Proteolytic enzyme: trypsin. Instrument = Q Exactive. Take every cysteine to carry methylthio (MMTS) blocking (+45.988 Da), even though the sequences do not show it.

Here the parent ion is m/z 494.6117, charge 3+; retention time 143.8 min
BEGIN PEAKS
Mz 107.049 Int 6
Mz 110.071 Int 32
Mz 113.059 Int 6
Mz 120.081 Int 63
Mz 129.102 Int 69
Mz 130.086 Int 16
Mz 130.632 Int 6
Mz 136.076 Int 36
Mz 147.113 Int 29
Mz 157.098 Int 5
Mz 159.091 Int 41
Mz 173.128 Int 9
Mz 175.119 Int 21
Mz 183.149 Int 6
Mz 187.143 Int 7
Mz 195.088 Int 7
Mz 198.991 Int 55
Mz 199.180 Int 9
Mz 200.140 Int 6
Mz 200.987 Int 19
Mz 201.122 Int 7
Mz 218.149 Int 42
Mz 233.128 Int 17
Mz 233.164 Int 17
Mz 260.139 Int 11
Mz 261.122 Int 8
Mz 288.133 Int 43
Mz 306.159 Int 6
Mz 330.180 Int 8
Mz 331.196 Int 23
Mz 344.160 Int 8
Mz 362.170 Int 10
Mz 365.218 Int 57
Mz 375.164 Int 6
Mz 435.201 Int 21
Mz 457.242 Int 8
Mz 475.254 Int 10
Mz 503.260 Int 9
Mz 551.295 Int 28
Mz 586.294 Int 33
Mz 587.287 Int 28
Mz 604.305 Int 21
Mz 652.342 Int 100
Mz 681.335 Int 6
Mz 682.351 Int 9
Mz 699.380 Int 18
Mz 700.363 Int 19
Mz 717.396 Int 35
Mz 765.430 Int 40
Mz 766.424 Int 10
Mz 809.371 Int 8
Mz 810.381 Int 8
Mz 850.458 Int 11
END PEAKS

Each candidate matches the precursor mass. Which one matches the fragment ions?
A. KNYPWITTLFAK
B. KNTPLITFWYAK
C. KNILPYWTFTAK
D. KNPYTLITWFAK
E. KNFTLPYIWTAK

(D)
b and y ions matched in the spectrum: 4 for A, 2 for B, 3 for C, 9 for D and 2 for E.

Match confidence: 99%
Fragment matches: 147.113 y1+, 218.149 y2+, 365.218 y3+, 551.295 y4+, 652.342 y5+, 765.430 y6+, 503.260 b4+, 604.305 b5+, 717.396 b6+, 129.102 y1-H2O+, 130.086 y1-NH3+, 200.140 y2-H2O+, 201.122 y2-NH3+, 586.294 b5-H2O+, 587.287 b5-NH3+, 699.380 b6-H2O+, 700.363 b6-NH3+, 233.128 PY-CO internal, 260.139 TW-CO internal, 261.122 PY internal, 288.133 TW internal, 344.160 PYT-H2O internal, 362.170 PYT internal, 375.164 NPY internal, 435.201 TWF internal, 475.254 PYTL internal, 120.081 imm. F, 136.076 imm. Y, 159.091 imm. W